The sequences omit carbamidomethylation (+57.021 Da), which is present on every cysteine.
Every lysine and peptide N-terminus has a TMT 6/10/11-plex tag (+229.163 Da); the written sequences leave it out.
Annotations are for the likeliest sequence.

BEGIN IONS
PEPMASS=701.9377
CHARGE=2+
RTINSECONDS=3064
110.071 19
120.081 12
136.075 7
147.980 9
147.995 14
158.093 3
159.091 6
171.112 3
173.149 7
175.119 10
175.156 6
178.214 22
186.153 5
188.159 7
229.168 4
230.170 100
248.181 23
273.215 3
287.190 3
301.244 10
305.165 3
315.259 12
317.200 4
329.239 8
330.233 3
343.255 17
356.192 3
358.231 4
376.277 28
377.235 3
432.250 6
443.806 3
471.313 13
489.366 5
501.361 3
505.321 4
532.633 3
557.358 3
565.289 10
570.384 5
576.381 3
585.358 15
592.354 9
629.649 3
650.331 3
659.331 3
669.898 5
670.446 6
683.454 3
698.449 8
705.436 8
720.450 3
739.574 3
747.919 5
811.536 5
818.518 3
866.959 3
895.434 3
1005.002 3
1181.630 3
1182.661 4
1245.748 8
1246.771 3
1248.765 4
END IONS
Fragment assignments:
y1+ 376.277
y2+ 505.321
y3+ 592.354
y4+ 705.436
y5+ 818.518
b1+ 343.255
b2+ 471.313
b3+ 585.358
b4+ 698.449
b5+ 811.536
a1+ 315.259
a3+ 557.358
a4+ 670.446
QNI internal 356.192
cleaved tag 230.170
Sequence: IQNILSEK
Certainty: almost certain
Also possible: none in contention
Modified residues: only the fixed ones
Calculated mass: 1401.8597 Da
Mass error: +0.8 ppm
Bonds covered: 7 of 7
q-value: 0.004
Species: Mus musculus
Neutral mass: 1401.861 Da
Residues whose order the peaks leave open: none

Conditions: Origin (species): Mus musculus. The sample: run type: fraction series; material: soleus muscle. Protein digestion was performed with trypsin. How were the spectra acquired? On LTQ Orbitrap Elite, using HCD.